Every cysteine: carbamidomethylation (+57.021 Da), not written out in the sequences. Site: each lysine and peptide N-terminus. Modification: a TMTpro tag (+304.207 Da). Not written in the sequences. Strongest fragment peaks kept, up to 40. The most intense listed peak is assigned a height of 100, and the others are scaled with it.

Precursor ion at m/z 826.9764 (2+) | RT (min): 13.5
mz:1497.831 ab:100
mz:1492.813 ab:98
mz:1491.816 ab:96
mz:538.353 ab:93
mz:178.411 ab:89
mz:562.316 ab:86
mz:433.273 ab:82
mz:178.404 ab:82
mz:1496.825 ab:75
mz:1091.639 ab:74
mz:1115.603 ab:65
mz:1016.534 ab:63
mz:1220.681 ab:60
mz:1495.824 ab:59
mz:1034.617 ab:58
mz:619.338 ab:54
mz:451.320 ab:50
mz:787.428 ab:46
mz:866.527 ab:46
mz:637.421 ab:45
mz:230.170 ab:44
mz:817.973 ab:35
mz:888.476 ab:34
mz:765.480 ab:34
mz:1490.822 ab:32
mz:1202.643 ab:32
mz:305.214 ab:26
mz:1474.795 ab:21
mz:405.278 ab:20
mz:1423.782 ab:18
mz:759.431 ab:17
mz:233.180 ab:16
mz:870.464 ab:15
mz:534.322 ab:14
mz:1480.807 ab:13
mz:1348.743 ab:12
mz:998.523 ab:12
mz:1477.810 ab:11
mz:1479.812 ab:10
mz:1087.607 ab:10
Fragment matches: 538.353: y2, 562.316: b2, 433.273: b1, 1091.639: y8, 1115.603: b8, 1016.534: b7, 1220.681: y9, 1034.617: y7, 619.338: b3, 451.320: y1, 787.428: b5, 866.527: y5, 637.421: y3, 817.973: p-18^2, 888.476: b6, 765.480: y4, 1202.643: b9, 305.214: cleaved tag, 405.278: a1, 759.431: a5, 870.464: b6-18, 534.322: a2, 998.523: b7-18, 1087.607: a8
Best match: QEGPATQVSK
Conf.: very strong, 99%
Calculated monoisotopic mass: 1651.9390 Da | Bonds covered: 8 of 9 | Protein's organism: Homo sapiens | Precursor neutral mass: 1651.938 Da | Stretches of unproven order: P4-A5

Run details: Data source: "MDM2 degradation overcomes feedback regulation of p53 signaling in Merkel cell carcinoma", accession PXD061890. The analysed material came from Homo sapiens. The enzyme used for digestion was trypsin. Spectra were recorded on Orbitrap Fusion Lumos using HCD fragmentation.